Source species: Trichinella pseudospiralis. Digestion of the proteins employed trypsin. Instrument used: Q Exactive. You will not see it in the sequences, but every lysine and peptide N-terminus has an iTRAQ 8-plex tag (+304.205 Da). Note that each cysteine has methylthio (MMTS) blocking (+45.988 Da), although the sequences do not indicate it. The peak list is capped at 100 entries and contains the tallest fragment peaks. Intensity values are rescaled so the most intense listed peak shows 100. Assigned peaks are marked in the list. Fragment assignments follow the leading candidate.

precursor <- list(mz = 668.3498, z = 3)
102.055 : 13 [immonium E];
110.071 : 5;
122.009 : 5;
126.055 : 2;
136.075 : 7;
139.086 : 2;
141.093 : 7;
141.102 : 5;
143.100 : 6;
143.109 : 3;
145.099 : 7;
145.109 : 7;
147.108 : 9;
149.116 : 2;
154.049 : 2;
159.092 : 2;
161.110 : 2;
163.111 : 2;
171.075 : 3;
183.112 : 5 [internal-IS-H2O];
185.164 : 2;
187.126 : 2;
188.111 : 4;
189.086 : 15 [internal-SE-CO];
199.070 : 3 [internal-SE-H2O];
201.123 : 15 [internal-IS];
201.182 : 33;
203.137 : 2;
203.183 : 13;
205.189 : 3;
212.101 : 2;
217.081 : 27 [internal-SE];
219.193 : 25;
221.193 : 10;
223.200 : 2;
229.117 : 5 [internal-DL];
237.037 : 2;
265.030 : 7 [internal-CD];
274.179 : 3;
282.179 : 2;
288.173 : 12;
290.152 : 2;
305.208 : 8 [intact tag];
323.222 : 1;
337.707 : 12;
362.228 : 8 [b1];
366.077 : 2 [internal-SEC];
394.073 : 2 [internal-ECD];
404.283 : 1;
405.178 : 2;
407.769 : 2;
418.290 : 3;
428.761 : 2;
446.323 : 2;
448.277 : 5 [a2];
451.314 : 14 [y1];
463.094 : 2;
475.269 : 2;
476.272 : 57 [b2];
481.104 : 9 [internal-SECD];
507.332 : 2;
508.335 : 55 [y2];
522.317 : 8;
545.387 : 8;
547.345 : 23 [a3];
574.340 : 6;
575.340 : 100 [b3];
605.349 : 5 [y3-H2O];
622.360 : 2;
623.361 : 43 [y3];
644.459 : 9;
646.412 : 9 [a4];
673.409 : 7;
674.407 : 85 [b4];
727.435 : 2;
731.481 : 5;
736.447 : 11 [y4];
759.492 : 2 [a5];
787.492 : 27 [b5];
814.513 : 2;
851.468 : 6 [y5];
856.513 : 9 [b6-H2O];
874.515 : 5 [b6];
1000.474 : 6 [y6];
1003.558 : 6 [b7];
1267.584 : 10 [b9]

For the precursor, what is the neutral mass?
Neutral mass: 2002.028 Da; formula: (m/z − 1.00728) × 3.

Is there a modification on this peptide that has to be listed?
No modification to report.

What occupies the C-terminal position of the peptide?
Lysine, K.

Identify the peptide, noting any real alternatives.
GNVVISECDLDGK
Confidence: 99%

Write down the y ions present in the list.
y1, y2, y3, y4, y5 and y6.

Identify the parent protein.
Intermediate filament protein B (T4A_2452, A0A0V1E950), residues 475 to 487 (other genes whose proteins hold it: 1).